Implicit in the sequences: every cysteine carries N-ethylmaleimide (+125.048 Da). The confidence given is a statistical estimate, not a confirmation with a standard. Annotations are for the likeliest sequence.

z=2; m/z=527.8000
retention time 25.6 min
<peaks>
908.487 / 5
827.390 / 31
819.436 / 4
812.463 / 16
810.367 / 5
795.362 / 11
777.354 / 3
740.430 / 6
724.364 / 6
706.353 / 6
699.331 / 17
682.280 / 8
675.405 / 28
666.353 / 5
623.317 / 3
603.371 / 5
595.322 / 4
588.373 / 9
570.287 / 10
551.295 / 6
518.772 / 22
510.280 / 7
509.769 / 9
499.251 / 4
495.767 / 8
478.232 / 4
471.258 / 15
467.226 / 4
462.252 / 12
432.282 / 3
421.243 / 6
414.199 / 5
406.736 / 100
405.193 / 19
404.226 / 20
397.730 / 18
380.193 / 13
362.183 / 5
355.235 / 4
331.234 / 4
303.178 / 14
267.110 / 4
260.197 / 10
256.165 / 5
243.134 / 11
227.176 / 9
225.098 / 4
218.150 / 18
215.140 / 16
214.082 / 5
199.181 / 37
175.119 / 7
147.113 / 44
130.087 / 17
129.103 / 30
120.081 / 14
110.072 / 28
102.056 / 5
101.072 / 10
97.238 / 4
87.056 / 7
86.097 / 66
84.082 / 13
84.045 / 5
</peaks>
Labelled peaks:
y1 +K	147.113
y2 +A	218.150
y3 +I	331.234
y4 +T	432.282
y6 +GV	588.373
y7 +S	675.405
y8 +H	812.463
y8²⁺	406.736
y9²⁺ +E	471.258
b2 +LE	243.134
b3 +H	380.193
b4 +S	467.226
b6 +GV	623.317
b7 +T	724.364
b9 +IA	908.487
y1-H2O	129.103
y1-NH3	130.087
y8-H2O²⁺	397.730
y9-H2O²⁺	462.252
b3-H2O	362.183
b7-H2O	706.353
b8-H2O	819.436
a2	215.140
a6	595.322
HS internal	225.098
EH internal	267.110
immonium E-H2O	84.045
immonium K-NH3	84.082
immonium L/I	86.097
immonium E	102.056
immonium H	110.072
Suggested sequence: LEHSGVTIAK, probability 0.99
Modifications: none | Chemical formula: C46H79N13O15 | Cleavages seen: 8 of 9 | Protein match: Xaa-Pro aminopeptidase ApepP (ApepP, Q9VJG0) | Residues: 172-181 | Residues the ladder does not order: G5-V6

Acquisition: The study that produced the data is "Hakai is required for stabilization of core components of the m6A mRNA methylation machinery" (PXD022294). Source organism: Drosophila melanogaster. Proteins were digested with trypsin. Acquisition: HCD on Q Exactive Plus.